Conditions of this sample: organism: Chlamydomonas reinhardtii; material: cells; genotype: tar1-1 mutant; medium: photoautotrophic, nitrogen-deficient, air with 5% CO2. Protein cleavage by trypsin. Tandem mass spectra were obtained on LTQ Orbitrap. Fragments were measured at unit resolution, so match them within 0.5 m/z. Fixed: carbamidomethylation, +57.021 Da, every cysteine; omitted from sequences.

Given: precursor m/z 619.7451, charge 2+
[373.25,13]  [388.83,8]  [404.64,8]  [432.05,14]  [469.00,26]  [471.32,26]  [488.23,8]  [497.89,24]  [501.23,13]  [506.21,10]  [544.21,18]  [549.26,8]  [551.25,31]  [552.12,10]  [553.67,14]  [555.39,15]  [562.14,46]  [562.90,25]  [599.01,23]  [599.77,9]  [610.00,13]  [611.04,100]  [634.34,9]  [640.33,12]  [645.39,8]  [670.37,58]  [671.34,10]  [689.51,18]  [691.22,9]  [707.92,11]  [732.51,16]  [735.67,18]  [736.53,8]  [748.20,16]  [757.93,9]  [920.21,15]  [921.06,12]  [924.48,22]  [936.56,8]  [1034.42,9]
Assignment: GFNSYAQRS[Phospho]E (confidence 0.99)
Elemental formula: C49H72N15O21P; Theoretical neutral mass: 1237.4765 Da; Precursor error: -0.7 ppm; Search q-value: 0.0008; Neutral mass: 1237.476 Da; Stretches of unproven order: G1-F2, S4-Y5, S9-E10
Ions assigned:
- y3-H3PO4, 373.25
- y8-H3PO4(2+), 469.00
- y3, 471.32
- y4-H3PO4, 501.23
- b5-H2O, 551.25
- b5-H2O 13C, 552.12
- p-H2O(2+), 611.04
- b6, 640.33
- y5, 670.37
- y5 13C, 671.34
- y7, 920.21
- b8, 924.48
- y8-H3PO4, 936.56
- y8, 1034.42